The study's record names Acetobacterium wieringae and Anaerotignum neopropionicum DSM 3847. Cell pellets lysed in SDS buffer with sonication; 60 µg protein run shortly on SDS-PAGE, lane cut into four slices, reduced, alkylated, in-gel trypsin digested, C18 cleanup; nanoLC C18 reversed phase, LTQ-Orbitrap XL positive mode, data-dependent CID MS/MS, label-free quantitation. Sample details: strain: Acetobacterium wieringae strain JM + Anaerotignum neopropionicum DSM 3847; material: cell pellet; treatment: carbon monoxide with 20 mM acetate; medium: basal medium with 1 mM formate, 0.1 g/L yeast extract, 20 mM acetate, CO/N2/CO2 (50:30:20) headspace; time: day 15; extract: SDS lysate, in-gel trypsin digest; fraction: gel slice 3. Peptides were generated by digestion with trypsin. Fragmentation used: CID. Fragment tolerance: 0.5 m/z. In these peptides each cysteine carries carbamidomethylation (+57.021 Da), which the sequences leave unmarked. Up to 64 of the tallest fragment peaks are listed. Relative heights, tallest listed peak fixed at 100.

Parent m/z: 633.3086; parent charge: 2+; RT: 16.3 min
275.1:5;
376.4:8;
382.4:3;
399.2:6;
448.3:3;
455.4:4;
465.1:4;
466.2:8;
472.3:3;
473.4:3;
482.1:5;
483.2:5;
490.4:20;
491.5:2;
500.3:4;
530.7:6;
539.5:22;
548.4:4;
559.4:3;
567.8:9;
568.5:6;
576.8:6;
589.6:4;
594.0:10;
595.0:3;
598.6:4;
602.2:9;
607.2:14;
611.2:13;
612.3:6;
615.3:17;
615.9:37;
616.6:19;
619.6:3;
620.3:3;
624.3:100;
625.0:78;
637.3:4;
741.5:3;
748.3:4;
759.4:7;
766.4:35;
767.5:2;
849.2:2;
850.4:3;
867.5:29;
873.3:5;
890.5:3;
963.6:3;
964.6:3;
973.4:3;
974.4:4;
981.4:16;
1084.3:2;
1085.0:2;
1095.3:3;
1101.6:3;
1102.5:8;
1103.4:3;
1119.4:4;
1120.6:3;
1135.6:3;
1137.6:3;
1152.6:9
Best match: IGNNTEFNTQK (prob. 99%)
Modified residues: none; Chemical formula: C53H84N16O20; Calculated monoisotopic mass: 1264.6048 Da; Mass error: -1.7 ppm; Intensity explained: 53%; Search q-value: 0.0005; Neutral mass: 1264.603 Da; Order not fixed by the main ion series: G2-N3, T9-Q10
Fragment assignments: prec-H2O^2 at 624.3; y6 at 766.4; y7 at 867.5; y9-H2O^2 at 539.5; y4 at 490.4; y8 at 981.4; b6-H2O at 611.2; y10-H2O^2 at 567.8; y10 at 1152.6; y3 at 376.4; b10-NH3 at 1102.5; b7-NH3 at 759.4; b4 at 399.2; b5-NH3 at 483.2; b10 at 1119.4; b5 at 500.3; y5 at 637.3; y5-NH3 at 620.3; b10-NH3 isotope at 1103.4; y10-NH3 at 1135.6; b10-H2O at 1101.6; b9-H2O at 973.4; y4-NH3 at 473.4; b10 isotope at 1120.6; b8 at 890.5; y7-NH3 at 850.4; y4 isotope at 491.5; y6 isotope at 767.5